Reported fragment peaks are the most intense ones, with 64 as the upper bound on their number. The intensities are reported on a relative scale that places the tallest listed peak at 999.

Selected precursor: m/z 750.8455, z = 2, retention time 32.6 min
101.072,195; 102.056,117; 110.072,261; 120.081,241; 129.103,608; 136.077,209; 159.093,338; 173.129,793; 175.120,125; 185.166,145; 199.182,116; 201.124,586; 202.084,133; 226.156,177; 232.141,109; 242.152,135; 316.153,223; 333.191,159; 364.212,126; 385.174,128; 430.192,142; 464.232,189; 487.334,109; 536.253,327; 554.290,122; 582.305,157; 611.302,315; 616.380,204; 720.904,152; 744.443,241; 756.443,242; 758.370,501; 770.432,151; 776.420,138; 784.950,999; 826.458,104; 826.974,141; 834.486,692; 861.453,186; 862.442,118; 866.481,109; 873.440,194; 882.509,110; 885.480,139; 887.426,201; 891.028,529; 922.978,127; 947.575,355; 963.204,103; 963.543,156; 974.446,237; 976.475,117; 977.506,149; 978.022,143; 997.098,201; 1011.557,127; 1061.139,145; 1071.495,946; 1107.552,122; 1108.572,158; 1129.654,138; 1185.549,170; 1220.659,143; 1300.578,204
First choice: SLDNPSEFFMTGR (99%)
Formula: C65H97N17O22S; Calculated monoisotopic mass: 1499.6715 Da; Precursor mass error: +3.3 ppm; Share of listed intensity explained: 37%; Species: Acididesulfobacillus acetoxydans; Order not fixed by the main ion series: S1-L2
Peak annotations:
101.072,195 <unassigned>; 102.056,117 <Imm-E>; 110.072,261 <unassigned>; 120.081,241 <Imm-F>; 129.103,608 <unassigned>; 136.077,209 <unassigned>; 159.093,338 <unassigned>; 173.129,793 <a2>; 175.120,125 <y1>; 185.166,145 <unassigned>; 199.182,116 <unassigned>; 201.124,586 <b2>; 202.084,133 <unassigned>; 226.156,177 <unassigned>; 232.141,109 <y2>; 242.152,135 <unassigned>; 316.153,223 <b3>; 333.191,159 <y3>; 364.212,126 <unassigned>; 385.174,128 <unassigned>; 430.192,142 <b4>; 464.232,189 <y4>; 487.334,109 <unassigned>; 536.253,327 <y9^2+>; 554.290,122 <unassigned>; 582.305,157 <unassigned>; 611.302,315 <y5>; 616.380,204 <unassigned>; 720.904,152 <unassigned>; 744.443,241 <unassigned>; 756.443,242 <unassigned>; 758.370,501 <y6>; 770.432,151 <unassigned>; 776.420,138 <unassigned>; 784.950,999 <unassigned>; 826.458,104 <unassigned>; 826.974,141 <unassigned>; 834.486,692 <unassigned>; 861.453,186 <unassigned>; 862.442,118 <unassigned>; 866.481,109 <unassigned>; 873.440,194 <unassigned>; 882.509,110 <unassigned>; 885.480,139 <unassigned>; 887.426,201 <y7>; 891.028,529 <unassigned>; 922.978,127 <unassigned>; 947.575,355 <unassigned>; 963.204,103 <unassigned>; 963.543,156 <unassigned>; 974.446,237 <y8>; 976.475,117 <unassigned>; 977.506,149 <unassigned>; 978.022,143 <unassigned>; 997.098,201 <unassigned>; 1011.557,127 <unassigned>; 1061.139,145 <unassigned>; 1071.495,946 <y9>; 1107.552,122 <unassigned>; 1108.572,158 <unassigned>; 1129.654,138 <unassigned>; 1185.549,170 <y10>; 1220.659,143 <unassigned>; 1300.578,204 <y11>

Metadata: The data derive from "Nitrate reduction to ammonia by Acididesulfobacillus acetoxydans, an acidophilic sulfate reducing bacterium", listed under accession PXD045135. Sample species: Acididesulfobacillus acetoxydans. Sample conditions: strain: DSM 29876; material: cells; medium: anoxic basal medium with glycerol and yeast extract; time: mid-exponential phase; treatment: nitrate as electron acceptor (20 mM nitrate). Digest: trypsin. Instrument and fragmentation method: Orbitrap Exploris 480, HCD.